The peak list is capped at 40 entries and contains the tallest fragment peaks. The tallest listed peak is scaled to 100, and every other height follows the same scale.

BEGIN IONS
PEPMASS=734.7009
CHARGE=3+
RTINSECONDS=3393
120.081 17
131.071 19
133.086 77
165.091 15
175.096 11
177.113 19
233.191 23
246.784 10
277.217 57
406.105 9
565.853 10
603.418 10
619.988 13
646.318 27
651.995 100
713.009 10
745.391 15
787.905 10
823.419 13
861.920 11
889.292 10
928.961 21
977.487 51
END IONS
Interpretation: FTPPNALTEFGFLVAEVDGR with a sodium ion in place of a proton (+21.982 Da); the site is not settled (tentative, 40%)
Interpreted peaks:
120.081,imm. F
646.318,y6
651.995,y18(3+)
745.391,y7
787.905,y14(2+)
823.419,y15(2+)
928.961,y17(2+)
977.487,y18(2+)

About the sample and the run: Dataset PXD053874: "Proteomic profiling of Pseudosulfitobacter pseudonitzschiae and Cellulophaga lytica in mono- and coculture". The study covers Cellulophaga lytica and Pseudosulfitobacter pseudonitzschiae. Sample details: material: cells from agar colonies; medium: RMAR agar (1.2% agar). The peptides come from proteins digested with trypsin. Recorded with HCD fragmentation (instrument: Orbitrap Exploris 480).